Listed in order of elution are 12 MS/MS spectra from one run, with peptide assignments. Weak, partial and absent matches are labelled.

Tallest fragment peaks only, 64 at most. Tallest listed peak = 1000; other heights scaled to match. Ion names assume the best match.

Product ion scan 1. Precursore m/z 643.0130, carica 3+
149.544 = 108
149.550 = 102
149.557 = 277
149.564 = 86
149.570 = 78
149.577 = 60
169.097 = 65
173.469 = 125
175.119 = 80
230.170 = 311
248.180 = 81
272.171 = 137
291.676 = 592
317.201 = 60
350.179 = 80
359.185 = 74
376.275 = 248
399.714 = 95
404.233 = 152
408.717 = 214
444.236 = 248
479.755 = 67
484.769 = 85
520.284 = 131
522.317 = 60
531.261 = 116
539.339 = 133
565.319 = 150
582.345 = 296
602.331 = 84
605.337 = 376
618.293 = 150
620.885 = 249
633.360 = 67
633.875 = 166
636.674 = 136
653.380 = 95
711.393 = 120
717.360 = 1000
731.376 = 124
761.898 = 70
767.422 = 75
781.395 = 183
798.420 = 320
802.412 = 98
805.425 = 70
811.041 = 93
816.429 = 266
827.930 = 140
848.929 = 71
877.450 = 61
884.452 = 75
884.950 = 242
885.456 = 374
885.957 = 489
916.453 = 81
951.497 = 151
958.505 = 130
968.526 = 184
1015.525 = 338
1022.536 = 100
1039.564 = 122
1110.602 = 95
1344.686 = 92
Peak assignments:
175.119 y1
272.171 y2
582.345 y5
291.676 y5(2+)
711.393 y6
798.420 y7
399.714 y7(2+)
968.526 y9
484.769 y9(2+)
1039.564 y10
520.284 y10(2+)
1110.602 y11
605.337 y12(2+)
761.898 y15(2+)
805.425 y16(2+)
317.201 b1
404.233 b2
602.331 b4
717.360 b5
816.429 b6
958.505 b8
1015.525 b9
1344.686 b12
827.930 b15(2+)
565.319 y5-NH3
781.395 y7-NH3
951.497 y9-NH3
1022.536 y10-NH3
636.674 parent-H2O(3+)
230.170 tag ion
Suggested sequence: (+229.16)-SSPTDVAAGISEPGRPR selected as M+1
Estimated probability: 0.99
Calculated mass: 1925.0169 Da; Observed mass: 1926.017 Da (M+1 peak)

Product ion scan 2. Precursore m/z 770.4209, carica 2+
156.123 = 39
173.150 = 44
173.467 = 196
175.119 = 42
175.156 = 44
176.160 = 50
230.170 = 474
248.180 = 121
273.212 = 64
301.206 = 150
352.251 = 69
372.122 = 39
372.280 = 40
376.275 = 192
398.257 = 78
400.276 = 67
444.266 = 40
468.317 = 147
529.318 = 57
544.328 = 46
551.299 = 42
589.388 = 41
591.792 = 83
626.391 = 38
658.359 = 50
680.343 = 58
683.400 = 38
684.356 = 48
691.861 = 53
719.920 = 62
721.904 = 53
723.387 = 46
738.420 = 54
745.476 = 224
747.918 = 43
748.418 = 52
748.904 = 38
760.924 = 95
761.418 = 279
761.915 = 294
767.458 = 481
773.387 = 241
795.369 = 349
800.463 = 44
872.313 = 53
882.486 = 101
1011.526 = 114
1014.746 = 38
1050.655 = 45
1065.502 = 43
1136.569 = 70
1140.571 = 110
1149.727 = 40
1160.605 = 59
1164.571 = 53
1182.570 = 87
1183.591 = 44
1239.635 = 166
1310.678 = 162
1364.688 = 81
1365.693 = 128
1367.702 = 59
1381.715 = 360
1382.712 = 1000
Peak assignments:
376.275 y1
589.388 y3
745.476 y5
882.486 y6
1011.526 y7
1140.571 y8
1239.635 y9
301.206 b1
400.276 b2
529.318 b3
658.359 b4
795.369 b5
1065.502 b8
1164.571 b9
273.212 a1
372.280 a2
1136.569 a9
761.418 parent-H2O(2+)
761.915 parent-NH3(2+)
230.170 tag ion
Suggested sequence: (+229.16)-AVEEDGVNVK(+229.16) and a sodium ion in place of a proton (+21.982 Da), position not fixed by the fragments
Estimated probability: 0.90
Observed mass: 1538.827 Da

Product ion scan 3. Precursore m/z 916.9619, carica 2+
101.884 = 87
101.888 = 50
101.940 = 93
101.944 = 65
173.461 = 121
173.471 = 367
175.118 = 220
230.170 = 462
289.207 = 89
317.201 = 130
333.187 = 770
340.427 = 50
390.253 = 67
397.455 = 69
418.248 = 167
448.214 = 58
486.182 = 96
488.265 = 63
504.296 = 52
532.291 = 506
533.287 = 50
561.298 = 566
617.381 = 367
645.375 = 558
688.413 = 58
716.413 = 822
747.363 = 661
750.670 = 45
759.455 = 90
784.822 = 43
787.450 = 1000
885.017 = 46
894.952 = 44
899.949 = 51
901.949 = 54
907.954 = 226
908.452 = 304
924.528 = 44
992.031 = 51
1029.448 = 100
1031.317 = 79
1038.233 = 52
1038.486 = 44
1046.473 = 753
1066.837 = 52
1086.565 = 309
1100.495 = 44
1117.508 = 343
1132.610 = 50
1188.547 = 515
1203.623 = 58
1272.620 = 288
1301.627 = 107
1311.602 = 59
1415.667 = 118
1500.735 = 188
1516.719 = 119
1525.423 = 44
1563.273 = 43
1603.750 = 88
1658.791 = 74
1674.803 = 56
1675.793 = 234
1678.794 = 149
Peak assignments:
175.118 y1
333.187 y3
448.214 y4
561.298 y5
747.363 y7
1046.473 y10
1117.508 y11
1188.547 y12
1301.627 y13
1415.667 y14
1516.719 y15
317.201 b1
418.248 b2
532.291 b3
645.375 b4
716.413 b5
787.450 b6
1086.565 b9
1272.620 b11
1500.735 b13
1658.791 b15
1029.448 y10-NH3
289.207 a1
390.253 a2
504.296 a3
617.381 a4
688.413 a5
759.455 a6
907.954 parent-H2O(2+)
908.452 parent-NH3(2+)
486.182 int(PSDAD)
230.170 tag ion
Suggested sequence: (+229.16)-STNIAAPSDADIDSAR
Estimated probability: 0.99
Calculated mass: 1831.9115 Da; Mass error: -1.2 ppm; Observed mass: 1831.909 Da

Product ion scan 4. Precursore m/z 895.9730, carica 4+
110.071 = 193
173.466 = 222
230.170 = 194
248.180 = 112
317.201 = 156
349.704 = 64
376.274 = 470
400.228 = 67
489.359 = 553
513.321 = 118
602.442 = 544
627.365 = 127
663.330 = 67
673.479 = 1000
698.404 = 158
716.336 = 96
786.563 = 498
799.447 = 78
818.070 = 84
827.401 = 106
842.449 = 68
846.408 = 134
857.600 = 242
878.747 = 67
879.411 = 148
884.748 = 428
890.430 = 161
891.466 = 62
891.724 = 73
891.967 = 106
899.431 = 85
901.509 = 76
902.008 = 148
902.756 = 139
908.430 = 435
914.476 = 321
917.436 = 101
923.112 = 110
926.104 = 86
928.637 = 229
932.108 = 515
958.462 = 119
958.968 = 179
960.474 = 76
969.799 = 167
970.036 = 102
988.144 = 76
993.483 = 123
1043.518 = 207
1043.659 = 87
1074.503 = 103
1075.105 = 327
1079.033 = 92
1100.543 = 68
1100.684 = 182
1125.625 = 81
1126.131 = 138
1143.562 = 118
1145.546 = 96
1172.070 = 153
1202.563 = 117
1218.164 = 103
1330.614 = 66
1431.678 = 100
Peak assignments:
376.274 y1
489.359 y2
602.442 y3
673.479 y4
786.563 y5
857.600 y6
928.637 y7
1043.659 y8
1100.684 y9
901.509 y16(2+)
970.036 y17(2+)
1075.105 y19(2+)
1125.625 y20(2+)
1218.164 y22(2+)
317.201 b1
513.321 b3
627.365 b4
698.404 b5
799.447 b6
914.476 b7
1074.503 b8
1145.546 b9
1202.563 b10
1330.614 b11
1431.678 b12
958.462 b16(2+)
1043.518 b18(2+)
1079.033 b19(2+)
1143.562 b20(2+)
1172.070 b21(2+)
827.401 b22(3+)
846.408 b23(3+)
884.748 b24(3+)
908.430 b25(3+)
932.108 b26(3+)
969.799 b27(3+)
993.483 b28(3+)
891.466 parent-NH3(4+)
110.071 imm H
230.170 tag ion
891.724 parent-NH3(4+) iso1
902.008 y16(2+) iso1
958.968 b16(2+) iso1
1126.131 y20(2+) iso1
Suggested sequence: (+229.16)-SPVNATDC(+57.02)AGQTPLHHAVAEGHGDAAIALLK(+229.16) selected as M+1
Estimated probability: 0.99
Calculated mass: 3578.8669 Da; Observed mass: 3579.863 Da (M+1 peak)

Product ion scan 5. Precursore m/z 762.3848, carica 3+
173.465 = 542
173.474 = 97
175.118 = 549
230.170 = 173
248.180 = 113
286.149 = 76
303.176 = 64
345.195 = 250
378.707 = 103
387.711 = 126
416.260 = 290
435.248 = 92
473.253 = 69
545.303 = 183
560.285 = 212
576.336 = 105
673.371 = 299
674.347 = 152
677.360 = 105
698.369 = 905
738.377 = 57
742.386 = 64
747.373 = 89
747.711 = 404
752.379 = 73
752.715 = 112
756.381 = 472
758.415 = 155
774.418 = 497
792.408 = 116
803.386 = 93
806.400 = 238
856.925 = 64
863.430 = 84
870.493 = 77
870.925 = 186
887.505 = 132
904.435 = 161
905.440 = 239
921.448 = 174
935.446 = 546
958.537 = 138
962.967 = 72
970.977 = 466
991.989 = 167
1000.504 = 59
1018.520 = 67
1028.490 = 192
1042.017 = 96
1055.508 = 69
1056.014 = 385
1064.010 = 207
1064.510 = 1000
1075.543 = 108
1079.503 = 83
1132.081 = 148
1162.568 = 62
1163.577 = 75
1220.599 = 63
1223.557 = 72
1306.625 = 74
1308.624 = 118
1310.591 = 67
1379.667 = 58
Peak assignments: no assignments
Suggested sequence: unassigned
Observed mass: 2284.133 Da

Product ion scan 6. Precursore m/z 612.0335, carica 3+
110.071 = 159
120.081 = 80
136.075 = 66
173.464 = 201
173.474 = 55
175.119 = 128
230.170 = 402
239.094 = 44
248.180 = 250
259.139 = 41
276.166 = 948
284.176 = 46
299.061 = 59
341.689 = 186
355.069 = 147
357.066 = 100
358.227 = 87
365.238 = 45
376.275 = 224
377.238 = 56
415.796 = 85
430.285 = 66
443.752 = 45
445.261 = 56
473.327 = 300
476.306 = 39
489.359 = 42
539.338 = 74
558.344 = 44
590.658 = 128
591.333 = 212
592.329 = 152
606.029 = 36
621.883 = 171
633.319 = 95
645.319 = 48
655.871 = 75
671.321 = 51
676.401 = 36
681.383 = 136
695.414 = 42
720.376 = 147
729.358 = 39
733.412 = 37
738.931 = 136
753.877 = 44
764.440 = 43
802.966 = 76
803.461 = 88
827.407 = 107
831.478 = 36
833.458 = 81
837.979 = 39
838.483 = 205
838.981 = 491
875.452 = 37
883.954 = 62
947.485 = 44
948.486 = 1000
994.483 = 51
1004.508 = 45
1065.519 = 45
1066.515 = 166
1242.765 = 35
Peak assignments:
376.275 y1
473.327 y2
415.796 y3(2+)
1242.765 y6
621.883 y6(2+)
695.414 y7(2+)
738.931 y8(2+)
358.227 b1
445.261 b2
592.329 b3
875.452 b5
1004.508 b6
681.383 b7(2+)
606.029 parent-H2O(3+)
120.081 imm F
230.170 tag ion
Suggested sequence: (+229.16)-QSFPWEK(+229.16)PK(+229.16)
Estimated probability: 0.99
Calculated mass: 1833.0757 Da; Mass error: +1.6 ppm; Observed mass: 1833.079 Da

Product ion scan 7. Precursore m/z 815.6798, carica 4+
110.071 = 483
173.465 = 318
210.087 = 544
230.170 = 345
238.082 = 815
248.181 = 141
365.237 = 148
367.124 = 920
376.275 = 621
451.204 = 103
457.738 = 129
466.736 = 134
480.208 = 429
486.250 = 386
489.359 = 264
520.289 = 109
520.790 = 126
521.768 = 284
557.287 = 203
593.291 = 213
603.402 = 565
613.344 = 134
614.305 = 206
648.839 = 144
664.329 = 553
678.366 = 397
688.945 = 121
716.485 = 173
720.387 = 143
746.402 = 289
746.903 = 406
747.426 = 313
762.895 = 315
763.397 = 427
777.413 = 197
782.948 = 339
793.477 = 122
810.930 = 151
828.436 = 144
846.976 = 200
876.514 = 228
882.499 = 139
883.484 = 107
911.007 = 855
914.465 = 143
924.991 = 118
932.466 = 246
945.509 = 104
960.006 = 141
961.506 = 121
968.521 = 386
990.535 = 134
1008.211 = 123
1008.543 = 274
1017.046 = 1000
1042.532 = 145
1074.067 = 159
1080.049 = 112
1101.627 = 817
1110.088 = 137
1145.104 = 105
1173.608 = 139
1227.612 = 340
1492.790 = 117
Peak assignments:
613.344 y5
746.402 y10(2+)
810.930 y11(2+)
520.289 b7(2+)
648.839 b10(2+)
762.895 b12(2+)
230.170 tag ion
520.790 b7(2+) iso1
746.903 y10(2+) iso1
763.397 b12(2+) iso1
Suggested sequence: (+229.16)-RVQEPAEAEGLDIQ(+0.98)PC(+57.02)YTK(+229.16)PPFPR selected as M+2
Estimated probability: 0.45
Could also be: (+229.16)-RVQEPAEAEGLDIQPC(+57.02)YTK(+229.16)PPFPR selected as M+3 [0.10]
Observed mass: 3258.690 Da (M+2 peak)

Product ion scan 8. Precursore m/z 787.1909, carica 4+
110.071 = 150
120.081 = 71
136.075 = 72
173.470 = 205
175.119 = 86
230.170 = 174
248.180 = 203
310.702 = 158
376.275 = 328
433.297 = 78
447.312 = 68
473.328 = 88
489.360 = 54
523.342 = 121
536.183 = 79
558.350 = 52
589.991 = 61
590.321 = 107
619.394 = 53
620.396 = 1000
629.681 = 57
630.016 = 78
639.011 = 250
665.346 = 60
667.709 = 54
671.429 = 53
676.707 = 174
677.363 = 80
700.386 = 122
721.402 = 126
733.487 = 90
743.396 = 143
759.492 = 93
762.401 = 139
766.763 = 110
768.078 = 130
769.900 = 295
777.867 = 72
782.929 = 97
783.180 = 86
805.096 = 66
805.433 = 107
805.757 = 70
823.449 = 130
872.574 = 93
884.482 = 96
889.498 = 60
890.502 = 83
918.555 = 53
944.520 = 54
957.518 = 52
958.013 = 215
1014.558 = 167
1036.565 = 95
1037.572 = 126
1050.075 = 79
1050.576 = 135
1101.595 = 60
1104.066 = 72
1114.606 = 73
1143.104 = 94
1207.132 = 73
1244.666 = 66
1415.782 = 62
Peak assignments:
376.275 y1
523.342 y2
620.396 y3
310.702 y3(2+)
733.487 y4
918.555 y6
665.346 b4
762.401 b5
721.402 b8(2+)
884.482 b12(2+)
589.991 b12(3+)
958.013 b13(2+)
639.011 b13(3+)
1014.558 b14(2+)
676.707 b14(3+)
1050.075 b15(2+)
700.386 b15(3+)
1114.606 b16(2+)
743.396 b16(3+)
1143.104 b17(2+)
1207.132 b18(2+)
805.096 b18(3+)
782.929 parent-NH3(4+)
110.071 imm H
120.081 imm F
136.075 imm Y
230.170 tag ion
590.321 b12(3+) iso1
783.180 parent-NH3(4+) iso1
805.433 b18(3+) iso1
1050.576 b15(2+) iso1
Suggested sequence: (+229.16)-YGTNPH(+57.02)QK(+229.16)PASAFIAEGQLPFK(+229.16)
Estimated probability: 0.75
Observed mass: 3144.734 Da

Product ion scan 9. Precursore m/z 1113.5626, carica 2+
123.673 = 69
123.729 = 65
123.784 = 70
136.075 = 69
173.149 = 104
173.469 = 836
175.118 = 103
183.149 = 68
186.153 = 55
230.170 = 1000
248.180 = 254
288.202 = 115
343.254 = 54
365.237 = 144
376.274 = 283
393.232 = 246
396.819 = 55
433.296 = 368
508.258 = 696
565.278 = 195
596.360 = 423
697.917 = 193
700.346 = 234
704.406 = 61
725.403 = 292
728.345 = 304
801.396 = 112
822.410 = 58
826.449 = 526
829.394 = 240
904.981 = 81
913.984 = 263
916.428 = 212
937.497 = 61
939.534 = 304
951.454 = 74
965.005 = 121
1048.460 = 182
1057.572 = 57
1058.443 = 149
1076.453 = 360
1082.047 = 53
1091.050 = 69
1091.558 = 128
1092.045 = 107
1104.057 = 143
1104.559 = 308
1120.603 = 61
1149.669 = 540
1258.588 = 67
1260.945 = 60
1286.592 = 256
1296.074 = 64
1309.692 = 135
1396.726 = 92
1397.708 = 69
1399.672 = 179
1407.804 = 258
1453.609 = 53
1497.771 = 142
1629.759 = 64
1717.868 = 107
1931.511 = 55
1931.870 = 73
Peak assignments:
376.274 y1
433.296 y2
596.360 y3
725.403 y4
826.449 y5
939.534 y6
1149.669 y8
1309.692 y9
1396.726 y10
1497.771 y11
1717.868 y13
393.232 b1
508.258 b2
565.278 b3
728.345 b4
829.394 b5
916.428 b6
1076.453 b7
1286.592 b9
1399.672 b10
1629.759 b12
822.410 y12-NH3(2+)
1058.443 b7-H2O
365.237 a1
700.346 a4
801.396 a5
1048.460 a7
1258.588 a9
1104.057 parent-H2O(2+)
1104.559 parent-NH3(2+)
136.075 imm Y
230.170 tag ion
Suggested sequence: (+229.16)-YDGYTSC(+57.02)PLLTEYGK(+229.16) selected as M+1
Estimated probability: 0.99
Calculated mass: 2224.1128 Da; Observed mass: 2225.111 Da (M+1 peak)

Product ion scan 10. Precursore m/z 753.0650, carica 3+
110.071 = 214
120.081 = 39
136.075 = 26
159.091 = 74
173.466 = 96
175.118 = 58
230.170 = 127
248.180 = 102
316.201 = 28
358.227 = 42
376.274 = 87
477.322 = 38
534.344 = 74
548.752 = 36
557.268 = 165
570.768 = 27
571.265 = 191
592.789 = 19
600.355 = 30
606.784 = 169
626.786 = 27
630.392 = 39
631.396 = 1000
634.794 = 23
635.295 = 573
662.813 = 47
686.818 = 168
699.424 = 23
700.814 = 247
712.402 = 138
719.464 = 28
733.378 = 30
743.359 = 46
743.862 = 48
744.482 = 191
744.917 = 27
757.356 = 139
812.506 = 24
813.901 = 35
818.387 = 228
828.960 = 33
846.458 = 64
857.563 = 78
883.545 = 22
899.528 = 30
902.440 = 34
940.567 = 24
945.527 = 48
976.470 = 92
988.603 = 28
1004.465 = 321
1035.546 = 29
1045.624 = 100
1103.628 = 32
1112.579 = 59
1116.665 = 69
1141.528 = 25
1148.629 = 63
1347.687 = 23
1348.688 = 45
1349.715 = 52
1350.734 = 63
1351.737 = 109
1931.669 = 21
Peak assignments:
376.274 y1
477.322 y2
534.344 y3
631.396 y4
316.201 y4(2+)
744.482 y5
857.563 y6
988.603 y7
1045.624 y8
1116.665 y9
358.227 b1
818.387 b5
1004.465 b6
1141.528 b7
571.265 b7(2+)
606.784 b8(2+)
635.295 b9(2+)
700.814 b10(2+)
757.356 b11(2+)
813.901 b12(2+)
626.786 b9-NH3(2+)
976.470 a6
110.071 imm H
120.081 imm F
159.091 imm W
230.170 tag ion
Suggested sequence: (+229.16)-QSEFN(-17.03)WHAGMLLPGTK(+229.16)
Estimated probability: 0.45
Could also be: (+229.16)-Q(-17.03)SEFNWHAGMLLPGTK(+229.16) [0.10]
Observed mass: 2256.173 Da

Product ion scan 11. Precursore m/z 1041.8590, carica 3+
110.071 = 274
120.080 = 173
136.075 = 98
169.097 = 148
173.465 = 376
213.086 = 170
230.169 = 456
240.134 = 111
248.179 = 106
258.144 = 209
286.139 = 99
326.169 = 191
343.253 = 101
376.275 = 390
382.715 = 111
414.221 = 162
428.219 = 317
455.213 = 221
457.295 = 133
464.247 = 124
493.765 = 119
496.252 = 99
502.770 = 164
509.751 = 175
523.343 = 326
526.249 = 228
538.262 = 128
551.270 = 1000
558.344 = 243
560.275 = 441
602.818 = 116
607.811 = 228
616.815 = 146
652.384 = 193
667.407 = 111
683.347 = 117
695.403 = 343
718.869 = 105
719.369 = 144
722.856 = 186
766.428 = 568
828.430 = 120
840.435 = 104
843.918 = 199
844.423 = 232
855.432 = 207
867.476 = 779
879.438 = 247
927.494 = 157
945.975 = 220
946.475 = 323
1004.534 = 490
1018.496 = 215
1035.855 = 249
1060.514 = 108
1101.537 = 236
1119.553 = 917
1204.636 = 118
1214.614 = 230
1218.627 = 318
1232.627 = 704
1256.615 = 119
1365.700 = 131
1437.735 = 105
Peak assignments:
376.275 y1
523.343 y2
652.384 y3
766.428 y4
867.476 y5
1004.534 y6
502.770 y6(2+)
1218.627 y8
1365.700 y9
683.347 y9(2+)
718.869 y10(2+)
945.975 y14(2+)
343.253 b1
457.295 b2
558.344 b3
695.403 b4
855.432 b5
428.219 b5(2+)
1018.496 b6
509.751 b6(2+)
560.275 b7(2+)
1232.627 b8
616.815 b8(2+)
722.856 b10(2+)
843.918 b12(2+)
879.438 b13(2+)
493.765 y6-H2O(2+)
1101.537 b7-H2O
551.270 b7-H2O(2+)
1214.614 b8-H2O
607.811 b8-H2O(2+)
667.407 a4
1204.636 a8
1035.855 parent-NH3(3+)
213.086 int(PD)
326.169 int(IPD)
455.213 int(PDLE)
526.249 int(PDLEA)
110.071 imm H
120.080 imm F
136.075 imm Y
230.169 tag ion
719.369 y10(2+) iso1
844.423 b12(2+) iso1
946.475 y14(2+) iso1
Suggested sequence: (+229.16)-LNTHC(+57.02)YTIPDLEAFVDHTNEFK(+229.16) selected as M+1
Estimated probability: 0.98
Calculated mass: 3121.5585 Da; Observed mass: 3122.555 Da (M+1 peak)

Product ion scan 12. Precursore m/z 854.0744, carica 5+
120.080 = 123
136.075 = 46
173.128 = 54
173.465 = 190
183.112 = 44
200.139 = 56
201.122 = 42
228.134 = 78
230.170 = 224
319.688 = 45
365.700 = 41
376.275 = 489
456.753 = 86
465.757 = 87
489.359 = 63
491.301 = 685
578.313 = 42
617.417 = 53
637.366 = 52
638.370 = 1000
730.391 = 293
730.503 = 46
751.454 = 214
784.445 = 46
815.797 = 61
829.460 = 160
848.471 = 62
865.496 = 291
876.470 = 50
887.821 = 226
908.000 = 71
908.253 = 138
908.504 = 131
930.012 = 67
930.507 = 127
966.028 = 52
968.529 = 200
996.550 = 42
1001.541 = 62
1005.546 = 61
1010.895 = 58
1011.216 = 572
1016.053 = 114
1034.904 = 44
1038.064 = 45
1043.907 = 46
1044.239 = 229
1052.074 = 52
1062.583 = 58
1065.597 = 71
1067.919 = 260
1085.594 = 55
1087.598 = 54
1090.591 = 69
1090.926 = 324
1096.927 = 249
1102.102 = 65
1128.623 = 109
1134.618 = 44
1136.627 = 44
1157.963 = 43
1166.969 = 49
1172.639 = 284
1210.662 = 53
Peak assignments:
376.275 y1
491.301 y2
638.370 y3
319.688 y3(2+)
751.454 y4
865.496 y5
730.391 b5
829.460 b6
930.507 b7
1001.541 b8
1016.053 b15(2+)
887.821 b18(3+)
968.529 b20(3+)
1011.216 b21(3+)
1044.239 b22(3+)
1067.919 b23(3+)
1096.927 b24(3+)
1134.618 b25(3+)
1172.639 b26(3+)
848.471 y5-NH3
173.128 int(VT-CO)
183.112 int(VT-H2O)
200.139 int(QV-CO)
201.122 int(VT)
228.134 int(QV)
120.080 imm F
230.170 tag ion
Suggested sequence: (+229.16)-VQSGEVTATAEEIK(+229.16)EK(+229.16)TD(+57.02)ELQVASLNLFDK(+229.16)
Estimated probability: 0.25
Could also be: (+229.16)-VQSGEVTATAEEIK(+229.16)EK(+229.16)TDE(+57.02)LQVASLNLFDK(+229.16) [0.25]; (+229.16)-VQSGEVTATAE(+57.02)EIK(+229.16)EK(+229.16)TDELQVASLNLFDK(+229.16) [0.05]; (+229.16)-VQSGEVTATAEE(+57.02)IK(+229.16)EK(+229.16)TDELQVASLNLFDK(+229.16) [0.05]
Observed mass: 4265.336 Da

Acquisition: Species: Thermochaetoides thermophila. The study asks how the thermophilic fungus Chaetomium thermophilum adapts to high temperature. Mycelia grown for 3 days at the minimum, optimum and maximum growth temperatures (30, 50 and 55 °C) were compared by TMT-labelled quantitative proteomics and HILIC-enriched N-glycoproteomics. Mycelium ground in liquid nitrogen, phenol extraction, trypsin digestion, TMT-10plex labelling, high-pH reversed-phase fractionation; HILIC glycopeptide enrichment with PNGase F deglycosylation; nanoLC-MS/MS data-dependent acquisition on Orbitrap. Conditions of this sample: strain: CGMCC 3.17990; material: mycelium; medium: CCM medium; time: 3 days growth; temperature: 30, 50 and 55 °C mixed in one TMT set; fraction: 3. The proteins were cleaved with trypsin. Spectra were acquired by HCD fragmentation; the instrument was Q Exactive Plus.